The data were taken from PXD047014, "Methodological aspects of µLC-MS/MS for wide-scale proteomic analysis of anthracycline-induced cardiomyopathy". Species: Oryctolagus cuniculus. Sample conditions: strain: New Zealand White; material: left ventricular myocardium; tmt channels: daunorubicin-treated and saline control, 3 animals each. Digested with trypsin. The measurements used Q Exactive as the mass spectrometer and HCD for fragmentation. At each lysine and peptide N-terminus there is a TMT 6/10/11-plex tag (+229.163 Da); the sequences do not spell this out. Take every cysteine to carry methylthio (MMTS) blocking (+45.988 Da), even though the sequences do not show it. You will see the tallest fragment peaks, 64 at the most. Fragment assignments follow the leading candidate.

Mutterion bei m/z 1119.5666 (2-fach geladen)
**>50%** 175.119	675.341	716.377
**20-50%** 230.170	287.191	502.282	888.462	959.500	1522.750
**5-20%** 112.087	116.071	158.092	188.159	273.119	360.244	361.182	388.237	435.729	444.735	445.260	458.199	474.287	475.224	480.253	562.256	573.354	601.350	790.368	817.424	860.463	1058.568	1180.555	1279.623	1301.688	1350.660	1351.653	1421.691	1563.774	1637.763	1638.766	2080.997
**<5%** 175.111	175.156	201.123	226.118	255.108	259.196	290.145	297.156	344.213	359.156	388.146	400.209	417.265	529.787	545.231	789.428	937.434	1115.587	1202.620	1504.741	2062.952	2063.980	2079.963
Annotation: [(112.087, "R-NH3 immonium"), (158.092, "y1-NH3"), (175.119, "y1"), (201.123, "int IS"), (230.170, "whole tag"), (259.196, "a1"), (273.119, "y2-NH3"), (287.191, "b1"), (290.145, "y2"), (359.156, "int DTAA"), (360.244, "a2"), (361.182, "y3"), (388.146, "int SNAD"), (388.237, "b2"), (417.265, "a3"), (445.260, "b3"), (458.199, "y4-NH3"), (474.287, "a4"), (475.224, "y4"), (502.282, "b4"), (545.231, "y5-NH3"), (562.256, "y5"), (573.354, "a5"), (601.350, "b5"), (675.341, "y6"), (716.377, "b6"), (789.428, "a7"), (790.368, "y7"), (817.424, "b7"), (860.463, "a8"), (888.462, "b8"), (937.434, "y8"), (959.500, "b9"), (1058.568, "b10"), (1115.587, "b11"), (1180.555, "y11"), (1202.620, "b12"), (1279.623, "y12"), (1301.688, "b13"), (1350.660, "y13"), (1351.653, "y13 iso1"), (1421.691, "y14"), (1504.741, "y15-H2O"), (1522.750, "y15"), (1563.774, "b15"), (1637.763, "y16"), (1638.766, "y16 iso1")]
Putative peptide: GTGGVDTAAVGSVFDISNADR
Reliability: 99%
Elemental formula: C91[13C]4H153N26[15N]O35 | Monoisotopic mass: 2237.1127 Da | Explained intensity: 87% | Bond coverage: 20 of 20 | Source protein: Creatine kinase M-type (CKM, P00563) | Residues: 321-341 | Species: Oryctolagus cuniculus | Measured neutral mass: 2237.119 Da | Residues the ladder does not order: none